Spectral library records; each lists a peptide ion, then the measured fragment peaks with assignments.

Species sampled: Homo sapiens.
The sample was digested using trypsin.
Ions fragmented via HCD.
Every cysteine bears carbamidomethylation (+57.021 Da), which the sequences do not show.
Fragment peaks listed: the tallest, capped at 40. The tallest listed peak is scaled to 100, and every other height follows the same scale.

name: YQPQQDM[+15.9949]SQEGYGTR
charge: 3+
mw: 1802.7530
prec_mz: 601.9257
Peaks
136.08 100% imm. Y
147.11 5%
175.12 6% y1
181.06 5%
181.10 49%
198.12 5% int(QP-CO)
216.10 8% int(SQ)
226.12 29% int(QP)
264.13 5% a2
275.10 22% b2-NH3
292.13 66% b2
333.19 22% y3
354.18 18% int(QPQ)
469.20 18% int(PQQD)
496.25 11% y4
517.24 5% b4
553.27 63% y5
569.76 10%
570.25 10%
616.24 9% int(PQQDM[+15.9949])
664.31 6% y6-H2O
682.32 58% y6
707.30 5%
716.31 7%
724.82 16% y13-CH4SO 2+
739.30 8%
739.80 9%
747.82 13% y13-H2O 2+
748.32 18% y13-NH3 2+
756.82 47% y13 2+
760.33 6% b6
793.37 11%
810.37 14% y7
831.33 5%
835.40 5%
880.38 5% y8-NH3
897.40 20% y8
960.37 5%
1223.53 5% y11-CH4SO
1287.52 7% y11
Reliability: firm, 99%

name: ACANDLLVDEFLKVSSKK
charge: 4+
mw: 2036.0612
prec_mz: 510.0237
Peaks
120.08 9% imm. F
123.08 7%
129.10 41% y1-H2O
130.09 25% y1-NH3
136.08 12%
143.12 10%
147.11 30% y1
166.12 26%
185.16 25%
187.11 8% int(VS)
215.05 9%
215.10 22% int(VD)
232.08 30% b2
245.08 23% int(DE)
344.14 8% int(VDE)
346.12 7% int(CAN)
382.19 7%
397.17 8%
449.27 21% y4
461.14 9% int(CAND)
512.84 7%
524.31 9% y9-H2O 2+
530.33 8% y5-H2O
532.18 65% b5
533.32 10% y9 2+
533.83 9%
548.34 21% y5
590.83 65% y10 2+
600.25 8%
628.24 9% b6-NH3
640.37 100% y11 2+
676.43 22% y6
696.91 28% y12 2+
789.52 11% y7
936.59 10% y8
1180.65 9% y10
1400.04 7%
1518.50 7%
1543.57 7%
1829.40 7%
Reliability: firm, 99%

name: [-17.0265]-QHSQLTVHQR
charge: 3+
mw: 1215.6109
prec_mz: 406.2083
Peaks
105.07 5%
110.07 100% imm. H
129.10 11%
147.11 5%
173.13 7%
175.12 16% y1
210.02 10%
216.10 14% int(SQ)
220.62 28% y3 2+
221.10 34% a2
249.10 34% b2
270.16 6% y4 2+
272.17 6%
273.13 8%
301.13 6%
303.18 18% y2
314.70 7%
320.68 5% y5 2+
323.70 6%
330.66 5% b6-H2O 2+
336.13 8% b3
339.66 8% b6 2+
373.23 5%
377.22 5% y6 2+
381.22 11%
400.21 24% p-H2O 3+
432.25 5% y7-H2O 2+
432.74 6% y7-NH3 2+
440.24 50% y3
446.18 12% b4-H2O
458.24 5%
459.24 24%
464.19 21% b4
484.77 18% y8 2+
539.31 24% y4
540.77 70%
577.27 12% b5
640.35 23% y5
660.31 19% b6-H2O
753.44 14% y6
Reliability: good, 90%